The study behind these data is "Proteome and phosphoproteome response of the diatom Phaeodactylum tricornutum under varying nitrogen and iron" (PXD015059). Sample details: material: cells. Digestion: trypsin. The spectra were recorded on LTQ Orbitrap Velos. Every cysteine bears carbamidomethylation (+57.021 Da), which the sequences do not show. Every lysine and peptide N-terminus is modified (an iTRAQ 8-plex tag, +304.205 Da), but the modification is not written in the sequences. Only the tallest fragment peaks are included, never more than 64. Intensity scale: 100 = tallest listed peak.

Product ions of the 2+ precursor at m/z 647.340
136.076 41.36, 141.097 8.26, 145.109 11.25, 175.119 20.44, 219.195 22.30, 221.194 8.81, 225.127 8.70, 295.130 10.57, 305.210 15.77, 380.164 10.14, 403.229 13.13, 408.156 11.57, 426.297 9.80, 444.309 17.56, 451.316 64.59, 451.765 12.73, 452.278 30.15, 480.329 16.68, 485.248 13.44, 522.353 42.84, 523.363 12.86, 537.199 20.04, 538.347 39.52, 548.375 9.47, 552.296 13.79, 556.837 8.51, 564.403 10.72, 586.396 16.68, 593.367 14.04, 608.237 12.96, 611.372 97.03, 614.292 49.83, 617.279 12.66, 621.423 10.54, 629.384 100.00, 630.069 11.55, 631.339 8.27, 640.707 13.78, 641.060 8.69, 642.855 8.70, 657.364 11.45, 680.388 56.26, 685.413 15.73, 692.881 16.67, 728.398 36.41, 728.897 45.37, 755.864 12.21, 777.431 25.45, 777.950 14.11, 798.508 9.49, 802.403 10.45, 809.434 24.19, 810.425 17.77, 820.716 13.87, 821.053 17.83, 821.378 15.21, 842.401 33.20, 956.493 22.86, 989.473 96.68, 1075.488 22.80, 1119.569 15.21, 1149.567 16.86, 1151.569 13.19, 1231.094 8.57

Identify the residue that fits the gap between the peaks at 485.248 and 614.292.
It works out to 129.044, which fits glutamate (E) (residue mass 129.043).

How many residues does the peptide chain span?
7 residues long.

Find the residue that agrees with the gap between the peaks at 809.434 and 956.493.
Observed 147.059, residue mass 147.068, matched to phenylalanine (F).

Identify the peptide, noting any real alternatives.
FLDEFYR (very likely)

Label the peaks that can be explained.
136.076 [immonium Y]; 175.119 [y1]; 305.210 [intact tag]; 452.278 [b1]; 485.248 [y3]; 614.292 [y4]; 680.388 [b3]; 809.434 [b4]; 842.401 [y6]; 956.493 [b5]; 1119.569 [b6]

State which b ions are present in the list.
b1, b3, b4, b5 and b6.